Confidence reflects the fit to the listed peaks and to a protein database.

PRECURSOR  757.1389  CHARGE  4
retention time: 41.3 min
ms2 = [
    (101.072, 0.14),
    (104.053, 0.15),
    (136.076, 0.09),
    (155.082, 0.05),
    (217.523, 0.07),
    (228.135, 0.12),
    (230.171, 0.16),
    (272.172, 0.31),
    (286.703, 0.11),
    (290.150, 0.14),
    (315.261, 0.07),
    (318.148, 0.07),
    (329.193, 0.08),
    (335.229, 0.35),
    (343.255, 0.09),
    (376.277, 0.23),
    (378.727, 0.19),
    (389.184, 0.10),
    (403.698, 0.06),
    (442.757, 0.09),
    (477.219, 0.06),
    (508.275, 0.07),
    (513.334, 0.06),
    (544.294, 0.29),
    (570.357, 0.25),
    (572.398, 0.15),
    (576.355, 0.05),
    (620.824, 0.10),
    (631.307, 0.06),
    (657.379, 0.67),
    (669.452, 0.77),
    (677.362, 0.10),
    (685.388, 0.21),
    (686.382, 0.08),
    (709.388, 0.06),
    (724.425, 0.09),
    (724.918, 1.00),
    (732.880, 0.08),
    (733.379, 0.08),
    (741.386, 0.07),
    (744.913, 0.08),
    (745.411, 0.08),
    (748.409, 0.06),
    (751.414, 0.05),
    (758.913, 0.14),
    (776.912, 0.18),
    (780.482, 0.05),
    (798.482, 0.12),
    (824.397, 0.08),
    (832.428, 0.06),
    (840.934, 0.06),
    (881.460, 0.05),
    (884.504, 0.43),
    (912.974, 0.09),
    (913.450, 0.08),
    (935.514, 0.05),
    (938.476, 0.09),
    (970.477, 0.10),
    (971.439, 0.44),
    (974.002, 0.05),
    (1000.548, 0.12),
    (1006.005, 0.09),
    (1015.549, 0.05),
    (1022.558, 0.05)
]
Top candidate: (+229.16)-ENALVQMADGSQAQLAM(+15.99)SHLN(+0.98)GHK(+229.16)
Confidence: 0.99
Also possible: none close
Mods: a TMT 6/10/11-plex tag on the N-terminus, oxidation on M17, deamidation on N21 and a TMT 6/10/11-plex tag on K24; Calculated monoisotopic mass: 3024.5163 Da; Explained intensity: 44%; Backbone bonds with an ion: 18 of 23; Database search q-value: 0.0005; Protein match: Polypyrimidine tract-binding protein 1 (Ptbp1, Q00438); Taxon: Rattus norvegicus; Order taken from the database: E1-A3, V5-Q6, G10-S11, A16-M17
Labelled peaks:
- b4, 657.379
- b6, 884.504
- b3, 544.294
- y3, 570.357
- y1, 376.277
- y4, 685.388
- y12++, 776.912
- intact tag, 230.171
- M immonium, 104.053
- Q immonium, 101.072
- y5, 798.482
- y16++, 970.477
- y10++, 677.362
- y9++, 620.824
- y17++, 1006.005
- y15++, 912.974
- y16-CH4SO++, 938.476
- y11-NH3++ isotope, 733.379
- y12-CH4SO++ isotope, 745.411
- y12-CH4SO++, 744.913
- y11-NH3++, 732.880
- y11++, 741.386
- y13++, 840.934
- y13-NH3++, 832.428
- y11-CH4SO++, 709.388
- y2, 513.334
- y6, 935.514
- y17-CH4SO++, 974.002
- b7, 1015.549
- y7, 1022.558

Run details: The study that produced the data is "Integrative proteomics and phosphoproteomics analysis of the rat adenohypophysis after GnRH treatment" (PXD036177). Sampled organism(s): Rattus norvegicus. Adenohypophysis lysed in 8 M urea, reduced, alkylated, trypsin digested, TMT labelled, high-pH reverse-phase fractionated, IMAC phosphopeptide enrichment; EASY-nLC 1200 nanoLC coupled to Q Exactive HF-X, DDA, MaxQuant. The sample: material: adenohypophysis; multiplexed conditions: negative control and GnRH (gonadorelin) treated. Peptides were produced with trypsin as the protease. Fragment ions were generated by HCD.